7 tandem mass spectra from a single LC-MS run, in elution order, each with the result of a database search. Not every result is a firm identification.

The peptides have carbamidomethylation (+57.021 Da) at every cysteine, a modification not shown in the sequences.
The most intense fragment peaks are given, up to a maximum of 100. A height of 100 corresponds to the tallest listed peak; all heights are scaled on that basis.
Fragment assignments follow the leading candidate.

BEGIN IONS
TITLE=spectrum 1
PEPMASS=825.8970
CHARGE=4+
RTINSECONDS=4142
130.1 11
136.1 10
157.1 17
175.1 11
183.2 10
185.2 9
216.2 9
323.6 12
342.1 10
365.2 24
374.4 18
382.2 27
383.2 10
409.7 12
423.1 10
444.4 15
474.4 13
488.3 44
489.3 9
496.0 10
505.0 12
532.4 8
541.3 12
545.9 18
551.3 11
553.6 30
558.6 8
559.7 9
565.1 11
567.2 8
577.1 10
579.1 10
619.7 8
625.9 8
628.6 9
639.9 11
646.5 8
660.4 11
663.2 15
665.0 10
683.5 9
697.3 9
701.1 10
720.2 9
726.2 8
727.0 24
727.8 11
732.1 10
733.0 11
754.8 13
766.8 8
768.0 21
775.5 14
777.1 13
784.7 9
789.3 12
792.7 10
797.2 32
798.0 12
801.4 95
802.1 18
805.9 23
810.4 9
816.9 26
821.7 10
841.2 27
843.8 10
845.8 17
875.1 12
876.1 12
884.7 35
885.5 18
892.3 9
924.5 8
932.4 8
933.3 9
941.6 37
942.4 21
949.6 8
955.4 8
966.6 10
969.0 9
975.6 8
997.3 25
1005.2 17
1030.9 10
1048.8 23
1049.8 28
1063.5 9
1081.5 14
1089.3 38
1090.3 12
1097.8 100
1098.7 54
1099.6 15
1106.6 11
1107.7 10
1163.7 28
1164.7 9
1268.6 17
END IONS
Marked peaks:
175.1 y(1) +R
663.2 y(5)
932.4 y(7) +IR
841.2 y(15)(2+)
884.7 y(16)(2+) +S
941.6 y(17)(2+) +N
1097.8 y(20)(2+) +PSQ
975.6 b(8)
488.3 b(8)(2+)
1106.6 b(9) +M
810.4 b(14)(2+)
924.5 b(16)(2+) +NN
382.2 b(3)-H3PO4
505.0 b(9)-H3PO4(2+)
157.1 y(1)-H2O or b(2)(2+)
801.4 p-H3PO4(4+)
136.1 immonium Y
1107.7 b(9) isotope
Best match: RRS[Phospho]PSTPIMPSQNSNNSSSTSAIRPNNYR isolated at M+1
ID confidence: 50%
Could also be: RRSPST[Phospho]PIMPSQNSNNSSSTSAIRPNNYR isolated at M+1, probability 40%
The peaks do not settle the modification site.

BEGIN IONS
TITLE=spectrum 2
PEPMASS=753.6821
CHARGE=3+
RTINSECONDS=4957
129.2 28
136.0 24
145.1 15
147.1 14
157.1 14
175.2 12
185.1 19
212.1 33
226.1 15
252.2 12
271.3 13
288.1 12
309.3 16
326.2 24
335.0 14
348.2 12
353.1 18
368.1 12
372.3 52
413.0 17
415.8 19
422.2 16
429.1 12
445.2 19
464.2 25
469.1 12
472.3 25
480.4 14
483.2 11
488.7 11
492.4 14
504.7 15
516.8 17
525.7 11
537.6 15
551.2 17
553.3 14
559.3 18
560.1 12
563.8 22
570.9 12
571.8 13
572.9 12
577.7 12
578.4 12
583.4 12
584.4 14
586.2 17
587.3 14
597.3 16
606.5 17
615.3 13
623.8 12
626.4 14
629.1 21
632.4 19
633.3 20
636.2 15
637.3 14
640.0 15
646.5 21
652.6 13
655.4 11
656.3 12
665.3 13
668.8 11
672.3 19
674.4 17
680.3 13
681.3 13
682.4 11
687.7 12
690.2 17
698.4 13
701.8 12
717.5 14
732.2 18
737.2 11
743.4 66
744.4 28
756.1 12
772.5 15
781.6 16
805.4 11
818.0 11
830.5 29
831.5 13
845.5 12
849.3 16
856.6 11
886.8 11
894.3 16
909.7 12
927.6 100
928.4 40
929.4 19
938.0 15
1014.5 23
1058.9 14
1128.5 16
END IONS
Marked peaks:
175.2 y(1) +R
472.3 y(4) +PIS
559.3 y(5) +S
646.5 y(6) +S
743.4 y(7) +P
372.3 y(7)(2+)
830.5 y(8) +S
927.6 y(9) +P
1014.5 y(10) +S
1128.5 y(11) +N
805.4 b(8)
553.3 b(6)-H3PO4
633.3 b(6)-H2O
690.2 b(7)-H2O
516.8 b(11)-H3PO4(2+)
744.4 y(7) isotope
831.5 y(8) isotope
928.4 y(9) isotope
Best match: TSPS[Phospho]PTGPNPNNSPSPSSPISR isolated at M+1
ID confidence: 50%
Could also be: TS[Phospho]PSPTGPNPNNSPSPSSPISR isolated at M+1, probability 35%; T[Phospho]SPSPTGPNPNNSPSPSSPISR isolated at M+1, probability 5%
The peaks do not settle the modification site.

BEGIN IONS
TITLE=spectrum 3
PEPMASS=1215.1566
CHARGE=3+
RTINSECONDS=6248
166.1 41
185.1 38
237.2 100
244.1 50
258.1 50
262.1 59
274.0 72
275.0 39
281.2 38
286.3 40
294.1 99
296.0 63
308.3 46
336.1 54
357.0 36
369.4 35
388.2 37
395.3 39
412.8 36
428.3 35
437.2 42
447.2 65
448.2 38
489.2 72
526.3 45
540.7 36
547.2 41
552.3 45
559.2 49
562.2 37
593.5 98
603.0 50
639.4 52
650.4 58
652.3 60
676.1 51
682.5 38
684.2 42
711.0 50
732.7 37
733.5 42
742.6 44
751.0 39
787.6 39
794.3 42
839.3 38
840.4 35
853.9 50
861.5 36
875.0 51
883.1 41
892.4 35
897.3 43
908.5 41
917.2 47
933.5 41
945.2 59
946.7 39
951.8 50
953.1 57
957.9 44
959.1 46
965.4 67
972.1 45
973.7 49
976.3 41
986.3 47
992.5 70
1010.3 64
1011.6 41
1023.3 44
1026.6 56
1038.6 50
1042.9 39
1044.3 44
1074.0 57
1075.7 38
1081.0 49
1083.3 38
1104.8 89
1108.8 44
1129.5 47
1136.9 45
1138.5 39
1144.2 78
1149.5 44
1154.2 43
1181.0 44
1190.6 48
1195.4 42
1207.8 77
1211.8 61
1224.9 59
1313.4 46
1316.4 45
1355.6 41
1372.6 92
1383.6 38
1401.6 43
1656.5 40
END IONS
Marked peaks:
262.1 y(2) +SR
447.2 y(4) +NA
562.2 y(5) +D
676.1 y(6) +N
839.3 y(7) +Y
1010.3 y(9) +NG
1138.5 y(10) +Q
1372.6 y(12) +FS
237.2 b(2) +VH
294.1 b(3) +G
Best match: VHGISVS[Phospho]ADFDSDNEDNEDGSFSQNGYNDNASR isolated at M+1
ID confidence: 50%
Could also be: VHGIS[Phospho]VSADFDSDNEDNEDGSFSQNGYNDNASR isolated at M+1, probability 35%; VHGISVSADFDS[Phospho]DNEDNEDGSFSQNGYNDNASR isolated at M+1, probability 5%
The peaks do not settle the modification site.

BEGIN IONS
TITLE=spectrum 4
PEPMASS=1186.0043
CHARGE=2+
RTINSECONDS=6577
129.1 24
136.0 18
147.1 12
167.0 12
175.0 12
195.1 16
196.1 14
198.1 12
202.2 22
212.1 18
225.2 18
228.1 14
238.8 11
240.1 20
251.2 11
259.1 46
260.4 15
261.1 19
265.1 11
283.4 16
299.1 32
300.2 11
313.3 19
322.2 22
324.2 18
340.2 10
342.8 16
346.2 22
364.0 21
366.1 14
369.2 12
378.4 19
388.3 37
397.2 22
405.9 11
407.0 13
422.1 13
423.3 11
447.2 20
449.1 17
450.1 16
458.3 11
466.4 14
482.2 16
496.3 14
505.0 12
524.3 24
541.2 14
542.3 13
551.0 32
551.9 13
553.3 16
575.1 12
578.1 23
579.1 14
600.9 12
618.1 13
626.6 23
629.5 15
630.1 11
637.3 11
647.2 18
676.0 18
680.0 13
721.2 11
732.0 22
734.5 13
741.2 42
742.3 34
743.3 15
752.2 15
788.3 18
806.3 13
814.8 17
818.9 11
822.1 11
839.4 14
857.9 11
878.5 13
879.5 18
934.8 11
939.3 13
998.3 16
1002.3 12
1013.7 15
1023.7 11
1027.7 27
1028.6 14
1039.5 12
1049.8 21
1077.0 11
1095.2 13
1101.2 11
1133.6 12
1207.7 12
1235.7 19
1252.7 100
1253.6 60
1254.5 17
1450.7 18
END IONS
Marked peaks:
175.0 y(1) +R
322.2 y(2) +F
741.2 y(5) +YQQ
1027.7 y(8) +GND
1252.7 y(10) +PQ
1450.7 y(12) +PT
839.4 y(6)-NH3
259.1 b(2)-H2O
388.3 b(3)-H2O
551.0 b(4)-H2O
541.2 a(4)
136.0 immonium Y
551.9 b(4)-H2O isotope
1028.6 y(8) isotope
1253.6 y(10) isotope
Best match: EM[Oxidation]EYALS[Phospho]PTPQGNDYQQFR isolated at M+1
ID confidence: 90%

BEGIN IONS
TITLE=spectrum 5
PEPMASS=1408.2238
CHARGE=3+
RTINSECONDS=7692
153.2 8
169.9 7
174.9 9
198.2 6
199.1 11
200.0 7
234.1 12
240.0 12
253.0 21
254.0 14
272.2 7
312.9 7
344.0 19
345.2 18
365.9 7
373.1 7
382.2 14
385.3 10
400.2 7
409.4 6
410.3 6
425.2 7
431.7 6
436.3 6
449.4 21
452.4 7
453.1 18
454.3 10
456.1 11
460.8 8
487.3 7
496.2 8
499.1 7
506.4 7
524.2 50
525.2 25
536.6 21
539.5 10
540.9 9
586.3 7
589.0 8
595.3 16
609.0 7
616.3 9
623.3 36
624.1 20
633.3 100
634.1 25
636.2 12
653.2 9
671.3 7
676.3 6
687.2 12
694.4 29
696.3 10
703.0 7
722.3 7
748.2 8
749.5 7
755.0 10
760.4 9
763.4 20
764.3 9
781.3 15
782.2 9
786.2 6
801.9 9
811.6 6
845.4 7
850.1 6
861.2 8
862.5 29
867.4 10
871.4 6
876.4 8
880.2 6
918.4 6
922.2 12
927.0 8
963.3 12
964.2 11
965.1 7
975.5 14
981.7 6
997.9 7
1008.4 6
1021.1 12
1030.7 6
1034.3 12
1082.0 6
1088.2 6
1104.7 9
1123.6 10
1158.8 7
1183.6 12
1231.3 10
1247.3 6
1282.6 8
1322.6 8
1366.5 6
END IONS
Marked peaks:
234.1 y(2) +SK
449.4 y(4) +SQ
633.3 y(6) +PS
975.5 y(9) +NLD
1104.7 y(10) +E
382.2 b(3) +DHE
453.1 b(4) +A
524.2 b(5) +A
623.3 b(6) +V
694.4 b(7) +A
781.3 b(8) +S
1123.6 b(12)
676.3 b(7)-H2O
763.4 b(8)-H2O
862.5 b(9)-H2O
425.2 a(4)
595.3 a(6)
764.3 b(8)-H2O isotope
782.2 b(8) isotope
Best match: DHEAAVASVTAADNDDPMDIDDT[Phospho]DADT[Phospho]DAENLDPSSQSK isolated at M+1
ID confidence: 85%
Could also be: DHEAAVASVT[Phospho]AADNDDPMDIDDTDADT[Phospho]DAENLDPSSQSK isolated at M+1, probability 10%
The peaks do not settle the modification site.

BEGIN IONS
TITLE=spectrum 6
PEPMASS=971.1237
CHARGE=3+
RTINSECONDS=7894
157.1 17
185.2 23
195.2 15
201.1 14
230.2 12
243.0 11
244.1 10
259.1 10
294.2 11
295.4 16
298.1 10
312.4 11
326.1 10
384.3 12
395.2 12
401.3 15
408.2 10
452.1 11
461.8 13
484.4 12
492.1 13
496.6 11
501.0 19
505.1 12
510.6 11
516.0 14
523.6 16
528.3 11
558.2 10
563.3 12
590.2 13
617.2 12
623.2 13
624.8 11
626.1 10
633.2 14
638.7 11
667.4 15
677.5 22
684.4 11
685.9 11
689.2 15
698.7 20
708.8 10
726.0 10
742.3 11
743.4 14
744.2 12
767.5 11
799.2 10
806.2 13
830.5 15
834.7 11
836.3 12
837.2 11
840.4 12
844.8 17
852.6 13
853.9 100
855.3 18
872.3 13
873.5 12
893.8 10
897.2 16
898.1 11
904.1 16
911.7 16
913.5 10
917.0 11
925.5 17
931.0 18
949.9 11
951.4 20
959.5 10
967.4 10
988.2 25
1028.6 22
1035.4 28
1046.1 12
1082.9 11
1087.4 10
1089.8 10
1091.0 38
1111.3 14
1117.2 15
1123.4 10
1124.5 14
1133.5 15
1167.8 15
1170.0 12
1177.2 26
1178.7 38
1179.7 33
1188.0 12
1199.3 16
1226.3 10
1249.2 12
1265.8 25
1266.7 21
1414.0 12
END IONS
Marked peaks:
830.5 y(7)
967.4 y(8) +H
1178.7 y(10) +PN
1265.8 y(11) +S
853.9 y(15)(2+)
897.2 y(16)(2+) +S
1133.5 y(20)(2+)
185.2 b(2) +SP
157.1 a(2) or y(1)-H2O
743.4 y(6) or b(6)
1179.7 y(10) isotope
1266.7 y(11) isotope
Best match: SPMYS[Phospho]PLDFSPPVFSPNHSQLQQAR isolated at M+1
ID confidence: 55%
Could also be: SPMYSPLDFS[Phospho]PPVFSPNHSQLQQAR isolated at M+1, probability 10%
The peaks do not settle the modification site.

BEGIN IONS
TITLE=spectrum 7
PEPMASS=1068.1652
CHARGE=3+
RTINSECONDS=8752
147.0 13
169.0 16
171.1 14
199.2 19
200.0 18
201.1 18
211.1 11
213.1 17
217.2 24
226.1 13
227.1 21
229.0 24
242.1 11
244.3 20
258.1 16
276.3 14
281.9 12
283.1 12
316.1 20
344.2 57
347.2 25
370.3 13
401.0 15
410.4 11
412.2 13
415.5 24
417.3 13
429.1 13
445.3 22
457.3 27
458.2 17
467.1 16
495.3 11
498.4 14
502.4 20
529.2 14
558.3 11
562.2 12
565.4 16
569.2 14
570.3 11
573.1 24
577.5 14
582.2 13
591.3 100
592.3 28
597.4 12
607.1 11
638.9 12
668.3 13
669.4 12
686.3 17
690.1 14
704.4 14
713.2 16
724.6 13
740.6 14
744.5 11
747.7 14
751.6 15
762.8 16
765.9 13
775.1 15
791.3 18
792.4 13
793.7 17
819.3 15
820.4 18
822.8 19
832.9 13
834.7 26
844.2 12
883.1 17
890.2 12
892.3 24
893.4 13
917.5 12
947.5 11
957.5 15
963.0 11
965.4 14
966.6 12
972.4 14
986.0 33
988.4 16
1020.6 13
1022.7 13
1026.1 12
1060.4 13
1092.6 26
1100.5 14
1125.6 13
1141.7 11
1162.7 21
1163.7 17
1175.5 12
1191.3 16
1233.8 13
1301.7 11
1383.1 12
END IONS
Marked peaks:
147.0 y(1) +K
276.3 y(2) +E
347.2 y(3) +A
591.3 y(5) +PF
704.4 y(6) +L
791.3 y(7) +S
892.3 y(8) +T
1162.7 y(11) +AAQ
1233.8 y(12) +A
229.0 b(2) +ID
344.2 b(3) +D
457.3 b(4) +L
258.1 y(2)-H2O
986.0 y(27)-H2O(3+)
211.1 b(2)-H2O
316.1 a(3)
1020.6 y(9) or b(18)(2+)
592.3 y(5) isotope
893.4 y(8) isotope
1163.7 y(11) isotope
Best match: IDDLLDWDGPKS[Phospho]DTDTTAAAQTSLPFAEK isolated at M+1
ID confidence: 35%
Could also be: IDDLLDWDGPKSDTDTT[Phospho]AAAQTSLPFAEK isolated at M+1, probability 25%; IDDLLDWDGPKSDT[Phospho]DTTAAAQTSLPFAEK isolated at M+1, probability 20%; IDDLLDWDGPKSDTDT[Phospho]TAAAQTSLPFAEK isolated at M+1, probability 15%
The peaks do not settle the modification site.

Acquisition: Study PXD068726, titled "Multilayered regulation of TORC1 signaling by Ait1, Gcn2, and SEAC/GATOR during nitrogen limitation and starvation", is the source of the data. Organism(s): Saccharomyces cerevisiae. For digestion, trypsin was used. For these measurements the instrument was Orbitrap Fusion Lumos. Fragment m/z values are accurate only to about 0.5.